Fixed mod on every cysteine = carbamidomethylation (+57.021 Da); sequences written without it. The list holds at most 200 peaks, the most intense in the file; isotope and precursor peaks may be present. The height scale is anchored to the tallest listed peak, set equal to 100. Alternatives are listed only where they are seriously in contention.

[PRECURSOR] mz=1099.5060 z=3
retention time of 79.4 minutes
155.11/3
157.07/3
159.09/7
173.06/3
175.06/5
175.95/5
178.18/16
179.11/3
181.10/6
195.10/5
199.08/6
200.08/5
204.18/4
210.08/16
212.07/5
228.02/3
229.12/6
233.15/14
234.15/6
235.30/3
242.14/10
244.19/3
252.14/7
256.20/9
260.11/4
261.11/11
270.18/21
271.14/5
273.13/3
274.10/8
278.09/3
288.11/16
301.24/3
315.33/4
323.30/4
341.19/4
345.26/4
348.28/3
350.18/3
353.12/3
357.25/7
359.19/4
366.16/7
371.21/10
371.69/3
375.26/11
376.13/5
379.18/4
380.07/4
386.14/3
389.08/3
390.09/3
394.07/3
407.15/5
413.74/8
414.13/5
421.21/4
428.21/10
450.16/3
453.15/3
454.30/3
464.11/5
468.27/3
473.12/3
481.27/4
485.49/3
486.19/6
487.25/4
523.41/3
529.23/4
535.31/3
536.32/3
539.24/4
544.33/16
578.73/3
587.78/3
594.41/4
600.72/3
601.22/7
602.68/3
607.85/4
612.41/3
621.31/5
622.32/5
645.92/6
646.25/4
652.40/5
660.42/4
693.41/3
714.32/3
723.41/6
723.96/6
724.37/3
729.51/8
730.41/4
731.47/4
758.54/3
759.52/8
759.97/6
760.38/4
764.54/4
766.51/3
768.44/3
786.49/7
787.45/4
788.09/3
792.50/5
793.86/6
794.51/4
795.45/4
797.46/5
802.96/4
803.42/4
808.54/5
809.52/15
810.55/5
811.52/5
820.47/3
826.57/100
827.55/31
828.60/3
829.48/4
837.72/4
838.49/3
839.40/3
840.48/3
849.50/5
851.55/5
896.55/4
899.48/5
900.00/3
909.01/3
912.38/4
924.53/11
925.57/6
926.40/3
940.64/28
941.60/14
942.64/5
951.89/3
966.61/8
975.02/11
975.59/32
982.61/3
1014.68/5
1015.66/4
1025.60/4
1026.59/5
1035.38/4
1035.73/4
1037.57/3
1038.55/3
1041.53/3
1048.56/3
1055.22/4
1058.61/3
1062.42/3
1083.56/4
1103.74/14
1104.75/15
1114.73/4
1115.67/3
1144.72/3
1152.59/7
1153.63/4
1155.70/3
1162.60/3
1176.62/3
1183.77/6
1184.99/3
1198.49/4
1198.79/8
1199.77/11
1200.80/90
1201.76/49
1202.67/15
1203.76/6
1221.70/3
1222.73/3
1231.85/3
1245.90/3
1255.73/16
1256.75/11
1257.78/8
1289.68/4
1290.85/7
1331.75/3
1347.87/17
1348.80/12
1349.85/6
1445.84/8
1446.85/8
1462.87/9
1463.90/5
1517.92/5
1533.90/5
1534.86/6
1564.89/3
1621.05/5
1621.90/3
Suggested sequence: [+43.0058]-SSATDPWHLDHLDSASADFPYNPGQGQAIR, 70%
Neutral mass: 3295.496 Da
Annotated peaks: y8 at 826.57 | y11 at 1200.80 | y11 isotope at 1201.76 | b18++ at 975.59 | y8 isotope at 827.55 | y9 at 940.64 | y2-H2O at 270.18 | y12 at 1347.87 | y2 at 288.11 | y5 at 544.33 | y8-NH3 at 809.52 | y10 at 1103.74 | y9 isotope at 941.60 | y12 isotope at 1348.80 | a3 at 261.11 | y13 at 1462.87 | y7 at 729.51 | y8++ at 413.74 | b18-H2O++ at 966.61 | y13 isotope at 1463.90 | y8-NH3 isotope at 810.55 | y14 at 1533.90 | y7 isotope at 730.41

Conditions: The peptides come from proteins digested with trypsin. Fragmented using HCD. Low-resolution MS/MS; allow 0.5 m/z on fragment masses.